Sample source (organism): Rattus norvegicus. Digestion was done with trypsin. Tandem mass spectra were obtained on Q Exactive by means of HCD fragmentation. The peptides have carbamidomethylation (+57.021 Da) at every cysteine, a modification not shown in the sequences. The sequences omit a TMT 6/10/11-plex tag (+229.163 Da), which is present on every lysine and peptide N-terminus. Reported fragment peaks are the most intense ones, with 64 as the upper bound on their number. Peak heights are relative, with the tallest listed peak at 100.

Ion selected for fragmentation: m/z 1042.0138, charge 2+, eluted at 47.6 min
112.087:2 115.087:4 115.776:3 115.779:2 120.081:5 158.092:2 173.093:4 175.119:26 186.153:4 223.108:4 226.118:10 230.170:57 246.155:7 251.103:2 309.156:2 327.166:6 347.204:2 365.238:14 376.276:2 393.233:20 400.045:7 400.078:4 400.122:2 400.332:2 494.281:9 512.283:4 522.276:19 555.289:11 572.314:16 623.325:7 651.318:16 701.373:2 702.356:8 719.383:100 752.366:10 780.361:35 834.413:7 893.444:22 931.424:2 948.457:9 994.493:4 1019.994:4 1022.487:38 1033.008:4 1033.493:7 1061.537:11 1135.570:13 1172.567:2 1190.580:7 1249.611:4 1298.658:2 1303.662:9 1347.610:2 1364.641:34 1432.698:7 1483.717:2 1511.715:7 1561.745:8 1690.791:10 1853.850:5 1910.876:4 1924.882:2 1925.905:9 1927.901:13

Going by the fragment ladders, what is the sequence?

A neutral mass of 2082.013 Da follows from the precursor at m/z 1042.0138 with charge 2+.

Reading the y ions from the C-terminus, with water plus a proton (19.018) as the start:
y1 175.119: +156.101 = R
y2 246.155: +71.036 = A
y3 347.204: +101.049 = T
y5 572.314: +225.110 = perhaps P + Q (order unknown)
y6 719.383: +147.069 = F
y7 834.413: +115.030 = D
y8 948.457: +114.044 = N
y9 1061.537: +113.080 = L/I
y10 1190.580: +129.043 = E
y11 1303.662: +113.082 = L/I
y12 1432.698: +129.036 = E
y13 1561.745: +129.047 = E
y14 1690.791: +129.046 = E
Beyond the last y ion, up to the whole peptide (MH+): 392.23 = Y with the terminal +229.16

From a start of one proton (1.007), the b ions read from the N-terminal end:
b1 393.233: +392.226 = Y with the terminal +229.16
b2 522.276: +129.043 = E
b3 651.318: +129.042 = E
b4 780.361: +129.043 = E
b5 893.444: +113.083 = L/I
b6 1022.487: +129.043 = E
b7 1135.570: +113.083 = L/I
b8 1249.611: +114.041 = N
b9 1364.641: +115.030 = D
b10 1511.715: +147.074 = F

Reading, N- to C-terminus: YEEELELNDF{225.110}TAR (unresolved stretches are given as masses). I and L are not distinguished.

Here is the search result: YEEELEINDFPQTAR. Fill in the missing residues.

225.110 Da is PQ, whose residues add up to 225.111.
Whole peptide: calculated 2082.011 Da, measured 2082.013.

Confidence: 0.99
Ion assignments: 112.087 [imm. R-NH3] | 120.081 [imm. F] | 158.092 [y1-NH3] | 173.093 [int(TA)] | 175.119 [y1] | 226.118 [int(PQ)] | 230.170 [tag ion] | 246.155 [y2] | 309.156 [int(PQT-H2O)] | 327.166 [int(PQT)] | 347.204 [y3] | 365.238 [a1] | 393.233 [b1] | 494.281 [a2] | 522.276 [b2] | 555.289 [y5-NH3] | 572.314 [y5] | 623.325 [a3] | 651.318 [b3] | 701.373 [y6-H2O] | 702.356 [y6-NH3] | 719.383 [y6] | 752.366 [a4] | 780.361 [b4] | 834.413 [y7] | 893.444 [b5] | 931.424 [y8-NH3] | 948.457 [y8] | 994.493 [a6] | 1022.487 [b6] | 1033.008 [precursor-H2O++] | 1033.493 [precursor-NH3++] | 1061.537 [y9] | 1135.570 [b7] | 1172.567 [y10-H2O] | 1190.580 [y10] | 1249.611 [b8] | 1303.662 [y11] | 1347.610 [b9-NH3] | 1364.641 [b9] | 1432.698 [y12] | 1483.717 [a10] | 1511.715 [b10] | 1561.745 [y13] | 1690.791 [y14]